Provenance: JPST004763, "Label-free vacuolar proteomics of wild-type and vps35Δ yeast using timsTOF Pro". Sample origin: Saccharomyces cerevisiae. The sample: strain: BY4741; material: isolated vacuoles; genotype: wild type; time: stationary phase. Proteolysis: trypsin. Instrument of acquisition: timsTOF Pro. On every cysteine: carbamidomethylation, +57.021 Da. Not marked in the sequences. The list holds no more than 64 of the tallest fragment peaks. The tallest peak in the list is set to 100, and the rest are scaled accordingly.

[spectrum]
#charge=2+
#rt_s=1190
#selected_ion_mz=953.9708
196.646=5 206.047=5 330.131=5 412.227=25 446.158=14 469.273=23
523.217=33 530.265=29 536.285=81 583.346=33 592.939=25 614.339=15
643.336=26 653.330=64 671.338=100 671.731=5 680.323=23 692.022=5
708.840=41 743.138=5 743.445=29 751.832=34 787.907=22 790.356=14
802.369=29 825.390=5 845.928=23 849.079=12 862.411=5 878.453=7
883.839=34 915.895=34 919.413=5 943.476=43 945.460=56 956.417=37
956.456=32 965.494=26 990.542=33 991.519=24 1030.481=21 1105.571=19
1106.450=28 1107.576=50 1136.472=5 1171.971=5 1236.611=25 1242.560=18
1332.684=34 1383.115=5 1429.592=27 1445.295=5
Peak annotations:
536.285,y4
990.542,y8
1105.571,y9 +D
1236.611,y10 +M
671.338,b6
802.369,b7 +M
1030.481,b9 +DL
653.330,b6-H2O
945.460,precursor-NH3^2
Plausible peptides:
  LSDQNLMDLNNIQFNK 0.90
Modified residues: none
Formula: C81H131N23O28S
Theoretical neutral mass: 1905.9255 Da
Precursor error: +0.8 ppm
Intensity explained: 33%
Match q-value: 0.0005
Protein match: Vacuolar protein sorting-associated protein 30 (VPS30, Q02948)
Location: 283-298
Species: Saccharomyces cerevisiae
Neutral mass: 1905.927 Da
Order not fixed by the main ion series: L1-L6, N10-I12, Q13-K16